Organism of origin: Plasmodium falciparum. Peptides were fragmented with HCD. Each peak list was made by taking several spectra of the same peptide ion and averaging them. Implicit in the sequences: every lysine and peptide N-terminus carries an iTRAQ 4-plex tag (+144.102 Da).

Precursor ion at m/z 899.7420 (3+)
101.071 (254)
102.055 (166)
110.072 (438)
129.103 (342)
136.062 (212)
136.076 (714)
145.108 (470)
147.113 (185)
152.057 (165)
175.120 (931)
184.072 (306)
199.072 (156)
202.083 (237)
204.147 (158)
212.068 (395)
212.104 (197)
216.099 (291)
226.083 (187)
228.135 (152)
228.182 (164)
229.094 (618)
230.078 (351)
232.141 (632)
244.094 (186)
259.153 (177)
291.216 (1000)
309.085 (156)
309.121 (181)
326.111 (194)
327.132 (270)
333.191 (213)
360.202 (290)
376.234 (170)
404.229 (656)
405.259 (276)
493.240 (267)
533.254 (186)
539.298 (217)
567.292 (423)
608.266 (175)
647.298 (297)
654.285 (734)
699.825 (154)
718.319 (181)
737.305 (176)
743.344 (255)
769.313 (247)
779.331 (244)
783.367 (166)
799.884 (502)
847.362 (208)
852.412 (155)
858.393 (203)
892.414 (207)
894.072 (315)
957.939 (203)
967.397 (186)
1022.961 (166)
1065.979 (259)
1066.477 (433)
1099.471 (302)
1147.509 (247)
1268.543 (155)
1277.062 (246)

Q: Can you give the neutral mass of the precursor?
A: 2696.204 Da; that is (m/z − 1.00728) times 3.

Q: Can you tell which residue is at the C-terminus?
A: That is arginine (R).

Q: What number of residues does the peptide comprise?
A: 21 residues.

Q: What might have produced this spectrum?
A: STAYSENSDISNNKEDYNSDR (confidence 99%)

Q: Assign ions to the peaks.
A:
E immonium	102.055
Y immonium	136.076
cleaved tag	145.108
y1	175.120
internal-NS-H2O	184.072
internal-NS	202.083
a1	204.147
internal-EN-CO	216.099
internal-EN-H2O	226.083
internal-NN	229.094
b1	232.141
internal-EN	244.094
b2	333.191
a3	376.234
b3	404.229
a4	539.298
b4	567.292
y5	654.285
y10++	699.825
y11++	743.344
y6	769.313
b6	783.367
y12++	799.884
parent-NH3+++	894.072
y15++	957.939
y17++	1065.979
y17++ iso1	1066.477
b9	1099.471
y18++	1147.509

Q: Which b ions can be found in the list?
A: b1, b2, b3, b4, b6 and b9.